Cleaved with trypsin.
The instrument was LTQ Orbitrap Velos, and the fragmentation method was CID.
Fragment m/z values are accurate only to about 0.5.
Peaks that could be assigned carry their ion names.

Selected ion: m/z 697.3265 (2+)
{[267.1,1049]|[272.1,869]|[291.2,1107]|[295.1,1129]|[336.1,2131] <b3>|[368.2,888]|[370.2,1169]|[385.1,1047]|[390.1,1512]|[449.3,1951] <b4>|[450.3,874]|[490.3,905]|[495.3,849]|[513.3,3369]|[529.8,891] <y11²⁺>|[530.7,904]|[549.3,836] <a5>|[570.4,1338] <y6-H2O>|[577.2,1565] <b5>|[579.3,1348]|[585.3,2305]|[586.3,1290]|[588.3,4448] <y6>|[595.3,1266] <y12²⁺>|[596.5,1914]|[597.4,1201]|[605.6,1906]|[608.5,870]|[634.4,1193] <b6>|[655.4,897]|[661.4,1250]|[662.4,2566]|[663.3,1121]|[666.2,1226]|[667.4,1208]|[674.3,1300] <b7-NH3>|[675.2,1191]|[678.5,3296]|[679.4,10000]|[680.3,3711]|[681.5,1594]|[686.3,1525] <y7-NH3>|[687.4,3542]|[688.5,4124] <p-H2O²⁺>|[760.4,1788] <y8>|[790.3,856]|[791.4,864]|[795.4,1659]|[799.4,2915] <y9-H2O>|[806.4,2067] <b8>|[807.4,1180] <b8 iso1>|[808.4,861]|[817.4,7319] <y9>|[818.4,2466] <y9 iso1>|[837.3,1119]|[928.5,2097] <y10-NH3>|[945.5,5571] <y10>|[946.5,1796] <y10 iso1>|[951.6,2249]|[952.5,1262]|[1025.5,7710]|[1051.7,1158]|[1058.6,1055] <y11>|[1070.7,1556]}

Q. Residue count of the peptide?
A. Residue count: 14.

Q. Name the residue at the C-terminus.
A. Arginine, symbol R.

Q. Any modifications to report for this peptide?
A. No reportable modification.

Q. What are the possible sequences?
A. GFMIQGGDPTGTGR
Certainty: very high, 99%

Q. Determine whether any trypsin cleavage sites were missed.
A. No missed cleavages.